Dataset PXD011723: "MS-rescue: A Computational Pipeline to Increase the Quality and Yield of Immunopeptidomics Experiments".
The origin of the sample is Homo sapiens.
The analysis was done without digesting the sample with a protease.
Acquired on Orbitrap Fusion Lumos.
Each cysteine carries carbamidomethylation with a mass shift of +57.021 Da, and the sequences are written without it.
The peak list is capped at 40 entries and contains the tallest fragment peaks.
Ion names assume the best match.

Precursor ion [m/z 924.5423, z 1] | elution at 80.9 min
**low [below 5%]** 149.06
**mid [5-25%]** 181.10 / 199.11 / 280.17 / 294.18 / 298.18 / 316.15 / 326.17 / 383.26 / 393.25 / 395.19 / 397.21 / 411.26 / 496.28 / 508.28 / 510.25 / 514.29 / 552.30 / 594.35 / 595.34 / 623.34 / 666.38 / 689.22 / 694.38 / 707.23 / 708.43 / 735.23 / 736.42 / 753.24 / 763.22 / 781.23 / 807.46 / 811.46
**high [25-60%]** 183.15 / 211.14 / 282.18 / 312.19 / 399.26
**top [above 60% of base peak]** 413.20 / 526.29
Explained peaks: 399.26 [y4], 514.29 [y5], 811.46 [y8], 211.14 [b2], 312.19 [b3], 411.26 [b4], 526.29 [b5], 623.34 [b6], 736.42 [b7], 807.46 [b8], 496.28 [y5-H2O], 595.34 [y6-H2O], 393.25 [b4-H2O], 508.28 [b5-H2O], 183.15 [a2], 383.26 [a4], 708.43 [a7], 181.10 [int. PT-H2O], 199.11 [int. PT], 280.17 [int. PTV-H2O], 282.18 [int. PIA], 298.18 [int. PTV], 316.15 [int. TVD], 326.17 [int. DPI], 397.21 [int. DPIA], 413.20 [int. PTVD], 510.25 [int. PTVDP]
Putative IDs:
* LPTVDPIAV (99%)
PTMs: none
Monoisotopic mass: 923.5328 Da
Mass error: +2.4 ppm
Bond coverage: 8 of 8
Organism: Homo sapiens
Residues the ladder does not order: none